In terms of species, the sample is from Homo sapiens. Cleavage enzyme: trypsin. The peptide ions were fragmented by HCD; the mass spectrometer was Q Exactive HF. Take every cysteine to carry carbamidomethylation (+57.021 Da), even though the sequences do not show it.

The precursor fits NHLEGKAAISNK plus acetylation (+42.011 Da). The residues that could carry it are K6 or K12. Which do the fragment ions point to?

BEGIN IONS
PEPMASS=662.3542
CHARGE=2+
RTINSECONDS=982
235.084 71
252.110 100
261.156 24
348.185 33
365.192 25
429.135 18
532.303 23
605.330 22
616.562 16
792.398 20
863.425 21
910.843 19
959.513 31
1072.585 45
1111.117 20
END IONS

Assigned site K6: NHLEGK(ac)AAISNK. Placement on K6 fits y2 at 261.156, y3 at 348.185 and y5 at 532.303; placement on K12 does not.

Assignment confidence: high, 99%
Matched peaks: 235.084 [b2-NH3], 252.110 [b2], 261.156 [y2], 348.185 [y3], 365.192 [b3], 532.303 [y5], 605.330 [y11²⁺], 792.398 [b7], 863.425 [b8], 959.513 [y9], 1072.585 [y10]